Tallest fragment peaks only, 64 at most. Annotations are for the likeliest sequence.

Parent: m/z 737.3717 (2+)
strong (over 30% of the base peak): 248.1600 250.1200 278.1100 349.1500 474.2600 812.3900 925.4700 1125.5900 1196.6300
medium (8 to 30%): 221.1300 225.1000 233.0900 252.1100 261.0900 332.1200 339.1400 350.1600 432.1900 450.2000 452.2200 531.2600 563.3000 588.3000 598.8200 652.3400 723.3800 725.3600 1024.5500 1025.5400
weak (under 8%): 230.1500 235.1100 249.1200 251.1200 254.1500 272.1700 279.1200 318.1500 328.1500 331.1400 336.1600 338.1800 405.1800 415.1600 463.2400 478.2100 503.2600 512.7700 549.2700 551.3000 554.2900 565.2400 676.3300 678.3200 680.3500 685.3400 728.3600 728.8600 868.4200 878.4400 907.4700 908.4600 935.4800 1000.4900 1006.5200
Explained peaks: 248.16 [y2] | 474.26 [y4] | 588.30 [y5] | 725.36 [y6] | 812.39 [y7] | 925.47 [y8] | 463.24 [y8++] | 1024.55 [y9] | 512.77 [y9++] | 1125.59 [y10] | 563.30 [y10++] | 1196.63 [y11] | 598.82 [y11++] | 680.35 [y12++] | 278.11 [b2] | 349.15 [b3] | 450.20 [b4] | 549.27 [b5] | 1000.49 [b9] | 230.15 [y2-H2O] | 907.47 [y8-H2O] | 908.46 [y8-NH3] | 1006.52 [y9-H2O] | 554.29 [y10-H2O++] | 261.09 [b2-NH3] | 331.14 [b3-H2O] | 332.12 [b3-NH3] | 432.19 [b4-H2O] | 531.26 [b5-H2O] | 868.42 [b8-H2O] | 250.12 [a2] | 728.36 [precursor-H2O++] | 728.86 [precursor-NH3++] | 225.10 [internal-SH] | 235.11 [internal-YA] | 252.11 [internal-HN] | 328.15 [internal-PET] | 338.18 [internal-ISH] | 339.14 [internal-SHN]
Ranking:
#1 NYATVISHNPETK (prob. 0.99)
Molecular formula: C64H100N18O22
Explained intensity: 82%
Bonds covered: 10 of 12
Termini: one end was not made by the enzyme
Order taken from the database: P10-E11, T12-K13

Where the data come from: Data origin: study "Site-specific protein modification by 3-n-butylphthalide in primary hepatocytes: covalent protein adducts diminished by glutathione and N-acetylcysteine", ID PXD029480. The sample originates from Rattus norvegicus. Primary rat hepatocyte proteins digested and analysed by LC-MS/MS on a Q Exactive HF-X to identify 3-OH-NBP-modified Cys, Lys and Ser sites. The proteins had been digested by trypsin. Data acquired on Q Exactive HF-X.